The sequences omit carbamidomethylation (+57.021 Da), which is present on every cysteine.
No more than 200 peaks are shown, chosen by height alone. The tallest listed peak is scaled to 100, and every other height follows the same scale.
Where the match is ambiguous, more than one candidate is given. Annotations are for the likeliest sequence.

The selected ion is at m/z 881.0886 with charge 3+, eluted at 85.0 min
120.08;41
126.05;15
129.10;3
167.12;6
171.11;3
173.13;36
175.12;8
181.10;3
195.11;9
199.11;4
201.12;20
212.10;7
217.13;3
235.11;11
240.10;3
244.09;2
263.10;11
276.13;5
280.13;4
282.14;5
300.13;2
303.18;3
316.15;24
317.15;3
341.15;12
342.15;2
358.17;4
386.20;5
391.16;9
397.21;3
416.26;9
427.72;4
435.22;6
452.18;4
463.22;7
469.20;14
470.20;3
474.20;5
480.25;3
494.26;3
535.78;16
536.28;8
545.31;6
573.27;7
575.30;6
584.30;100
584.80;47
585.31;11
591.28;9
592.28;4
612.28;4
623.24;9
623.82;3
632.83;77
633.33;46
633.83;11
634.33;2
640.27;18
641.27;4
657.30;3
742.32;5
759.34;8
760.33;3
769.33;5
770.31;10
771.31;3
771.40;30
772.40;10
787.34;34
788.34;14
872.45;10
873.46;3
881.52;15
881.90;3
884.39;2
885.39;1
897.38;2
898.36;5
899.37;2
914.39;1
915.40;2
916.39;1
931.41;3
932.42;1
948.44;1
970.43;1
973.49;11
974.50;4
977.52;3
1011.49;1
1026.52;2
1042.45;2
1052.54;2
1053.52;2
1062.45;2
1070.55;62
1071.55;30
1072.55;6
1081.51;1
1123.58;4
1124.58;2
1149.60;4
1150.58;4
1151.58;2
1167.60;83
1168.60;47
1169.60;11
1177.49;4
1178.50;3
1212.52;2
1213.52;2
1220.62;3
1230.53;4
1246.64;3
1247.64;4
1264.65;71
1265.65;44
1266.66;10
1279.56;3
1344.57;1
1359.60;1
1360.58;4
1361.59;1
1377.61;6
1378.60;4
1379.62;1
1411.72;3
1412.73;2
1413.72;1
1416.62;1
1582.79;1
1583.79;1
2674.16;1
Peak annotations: 175.12 y(1) +R, 303.18 y(3) +GA, 416.26 y(4) +L, 545.31 y(5) +E, 771.40 y(7) +PE, 386.20 y(7)++, 872.45 y(8) +T, 973.49 y(9) +T, 1070.55 y(10) +P, 535.78 y(10)++, 1167.60 y(11) +P, 584.30 y(11)++, 1264.65 y(12) +P, 632.83 y(12)++, 1411.72 y(13) +F, 1582.79 y(15) +GN, 201.12 b(2) +TV, 316.15 b(3) +D, 463.22 b(4) +F, 591.28 b(5) +Q, 931.41 b(8) +PNE, 1230.53 b(11) +QGN, 1377.61 b(12) +F, 427.72 y(8)-H2O++, 1052.54 y(10)-H2O, 1053.52 y(10)-NH3, 1149.60 y(11)-H2O, 1150.58 y(11)-NH3, 575.30 y(11)-H2O++, 1246.64 y(12)-H2O, 623.82 y(12)-H2O++, 1081.51 y(20)-NH3++, 573.27 b(5)-H2O, 914.39 b(8)-NH3, 1042.45 b(9)-NH3, 1212.52 b(11)-H2O, 1359.60 b(12)-H2O, 1360.58 b(12)-NH3, 173.13 a(2), 435.22 a(4), 167.12 PP-CO internal, 171.11 LG internal, 181.10 PT-H2O internal, 195.11 PP internal, 199.11 PT internal, 212.10 PN internal, 235.11 DF-CO internal, 244.09 NE internal, 263.10 DF internal, 276.13 FQ internal, 300.13 QGN internal, 341.15 PNE internal, 391.16 DFQ internal, 397.21 PPTT internal, 469.20 QPNE internal, 494.26 PPPTT internal, 640.27 PNEQGN internal, 120.08 F immonium, 317.15 b(3) M+1, 342.15 PNE internal M+1, 470.20 QPNE internal M+1, 536.28 y(10)++ M+1, 584.80 y(11)++ M+1, 585.31 y(11)++ M+2, 592.28 b(5) M+1, 633.33 y(12)++ M+1, 633.83 y(12)++ M+2, 634.33 y(12)++ M+3, 641.27 PNEQGN internal M+1, 772.40 y(7) M+1, 873.46 y(8) M+1, 974.50 y(9) M+1, 1071.55 y(10) M+1, 1072.55 y(10) M+2, 1151.58 y(11)-NH3 M+1, 1168.60 y(11) M+1, 1169.60 y(11) M+2, 1213.52 b(11)-H2O M+1, 1247.64 y(12)-H2O M+1, 1265.65 y(12) M+1, 1266.66 y(12) M+2, 1361.59 b(12)-NH3 M+1, 1378.60 b(12) M+1, 1379.62 b(12) M+2, 1412.73 y(13) M+1, 1413.72 y(13) M+2, 1583.79 y(15) M+1
Best hit: TVDFQPNEQGNFPPPTTPEELGAR
How sure: very high, 99%
Not ruled out: nothing close
Molecular formula: C116H173N31O40; Precursor error: -0.6 ppm; Share of listed intensity explained: 84%; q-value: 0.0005; Termini: one end was not made by the enzyme

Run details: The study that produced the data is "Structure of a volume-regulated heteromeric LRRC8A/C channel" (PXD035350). The study's record names Homo sapiens and Mus musculus. The peptides come from proteins digested with trypsin. The instrument used was Orbitrap Exploris 480.